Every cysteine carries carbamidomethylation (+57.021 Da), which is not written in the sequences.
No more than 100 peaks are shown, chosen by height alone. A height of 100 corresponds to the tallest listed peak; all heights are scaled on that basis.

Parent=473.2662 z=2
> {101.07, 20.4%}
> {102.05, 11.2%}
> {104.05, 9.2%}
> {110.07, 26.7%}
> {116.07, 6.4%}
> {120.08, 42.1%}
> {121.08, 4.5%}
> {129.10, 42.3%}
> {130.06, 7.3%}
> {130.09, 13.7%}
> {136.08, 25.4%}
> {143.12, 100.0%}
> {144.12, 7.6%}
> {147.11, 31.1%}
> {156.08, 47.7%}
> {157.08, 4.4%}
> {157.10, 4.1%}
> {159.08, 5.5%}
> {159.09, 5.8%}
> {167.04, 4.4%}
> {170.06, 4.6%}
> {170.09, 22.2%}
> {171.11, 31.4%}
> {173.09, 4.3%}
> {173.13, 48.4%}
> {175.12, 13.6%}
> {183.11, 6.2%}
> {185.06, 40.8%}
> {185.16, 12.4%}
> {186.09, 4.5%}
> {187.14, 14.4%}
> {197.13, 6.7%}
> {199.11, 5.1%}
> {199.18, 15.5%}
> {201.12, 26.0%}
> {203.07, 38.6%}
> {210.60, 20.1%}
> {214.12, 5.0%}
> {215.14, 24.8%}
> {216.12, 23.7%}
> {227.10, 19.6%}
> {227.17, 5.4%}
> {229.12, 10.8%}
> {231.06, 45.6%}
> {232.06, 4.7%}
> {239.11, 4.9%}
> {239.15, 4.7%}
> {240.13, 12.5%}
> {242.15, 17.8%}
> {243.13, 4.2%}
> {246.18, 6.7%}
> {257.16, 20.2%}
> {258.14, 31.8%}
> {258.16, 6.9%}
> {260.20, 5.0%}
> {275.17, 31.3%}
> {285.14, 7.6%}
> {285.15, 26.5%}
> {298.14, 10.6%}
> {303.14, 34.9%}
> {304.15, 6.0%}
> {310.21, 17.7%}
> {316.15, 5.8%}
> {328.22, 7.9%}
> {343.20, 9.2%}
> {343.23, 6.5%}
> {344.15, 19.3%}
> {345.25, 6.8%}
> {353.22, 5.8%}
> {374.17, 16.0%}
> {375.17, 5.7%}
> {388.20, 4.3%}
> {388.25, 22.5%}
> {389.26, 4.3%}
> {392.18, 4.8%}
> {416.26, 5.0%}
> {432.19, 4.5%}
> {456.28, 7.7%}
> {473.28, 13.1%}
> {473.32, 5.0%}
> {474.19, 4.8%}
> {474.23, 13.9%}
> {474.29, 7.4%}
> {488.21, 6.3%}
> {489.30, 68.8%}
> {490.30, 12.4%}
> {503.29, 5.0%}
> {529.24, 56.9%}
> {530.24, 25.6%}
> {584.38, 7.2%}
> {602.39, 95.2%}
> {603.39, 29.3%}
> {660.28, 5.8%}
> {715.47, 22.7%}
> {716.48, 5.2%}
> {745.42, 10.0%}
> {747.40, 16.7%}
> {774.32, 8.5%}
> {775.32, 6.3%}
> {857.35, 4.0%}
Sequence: DDIITLQK (99%)
Modifications: none
Molecular formula: C41H72N10O15
Calculated monoisotopic mass: 944.5179 Da
Precursor mass error: -0.0 ppm
Matched intensity: 36%
Bonds covered: 6 of 7
Protein: Major antigen-like (LOC116302485, A0A6P8ILG1)
Measured neutral mass: 944.518 Da
Fragment annotation: 101.07 = immonium Q; 129.10 = y1-18; 130.09 = y1-17; 147.11 = y1; 203.07 = a2; 231.06 = b2; 232.06 = b2 13C; 257.16 = y2-18; 258.14 = y2-17; 275.17 = y2; 310.21 = IIT-18 internal; 316.15 = a3; 328.22 = IIT internal; 343.20 = TLQ internal; 344.15 = b3; 388.25 = y3; 389.26 = y3 13C; 456.28 = ITLQ internal; 489.30 = y4; 490.30 = y4 13C; 584.38 = y5-18; 602.39 = y5; 603.39 = y5 13C; 715.47 = y6; 716.48 = y6 13C

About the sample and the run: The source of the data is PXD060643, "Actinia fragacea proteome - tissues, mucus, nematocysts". The sample was obtained from Actinia fragacea. Experimental condition: extract: SDT buffer protein extract, trypsin digest. Digested with trypsin. Run on Q Exactive HF.